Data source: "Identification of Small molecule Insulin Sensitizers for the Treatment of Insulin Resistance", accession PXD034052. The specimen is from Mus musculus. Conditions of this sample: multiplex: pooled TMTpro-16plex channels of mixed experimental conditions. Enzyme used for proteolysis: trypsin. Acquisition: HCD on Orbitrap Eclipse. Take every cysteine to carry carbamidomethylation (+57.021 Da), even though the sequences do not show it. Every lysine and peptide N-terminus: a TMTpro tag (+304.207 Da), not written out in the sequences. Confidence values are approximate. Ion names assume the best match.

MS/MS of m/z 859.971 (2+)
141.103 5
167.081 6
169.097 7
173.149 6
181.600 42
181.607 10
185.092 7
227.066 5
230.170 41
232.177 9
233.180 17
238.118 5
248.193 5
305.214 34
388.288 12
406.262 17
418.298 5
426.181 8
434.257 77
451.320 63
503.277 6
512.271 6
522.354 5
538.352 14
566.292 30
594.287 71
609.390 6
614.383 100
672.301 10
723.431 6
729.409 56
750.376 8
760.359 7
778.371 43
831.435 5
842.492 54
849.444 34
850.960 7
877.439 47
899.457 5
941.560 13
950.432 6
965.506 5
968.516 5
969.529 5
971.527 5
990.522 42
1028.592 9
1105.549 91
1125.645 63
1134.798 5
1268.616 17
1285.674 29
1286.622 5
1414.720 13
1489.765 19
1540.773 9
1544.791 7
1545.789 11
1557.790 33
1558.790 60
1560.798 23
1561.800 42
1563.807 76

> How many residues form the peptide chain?
9 residues.

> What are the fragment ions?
{"y2": 614.383, "b7": 1105.549, "b1": 434.257, "b2": 594.287, "y7": 1125.645, "y1": 451.320, "y3": 729.409, "y4": 842.492, "b5": 877.439, "b4": 778.371, "b6": 990.522, "cleaved tag": 305.214, "a5": 849.444, "a2": 566.292, "y8": 1285.674, "a1": 406.262, "b8": 1268.616, "y5": 941.560, "y6": 1028.592, "a4": 750.376, "b4-H2O": 760.359, "int. PS": 185.092, "precursor-H2O²⁺": 850.960, "int. PS-H2O": 167.081, "int. PSVLD": 512.271}

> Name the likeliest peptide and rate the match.
* ECPSVLDYK (99%)

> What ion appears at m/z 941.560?
It is y5 at m/z 941.560: the last 5 residues (VLDYK), charge 1+.

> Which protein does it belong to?
Phosphoserine aminotransferase (Psat1, Q99K85), residues 223 to 231.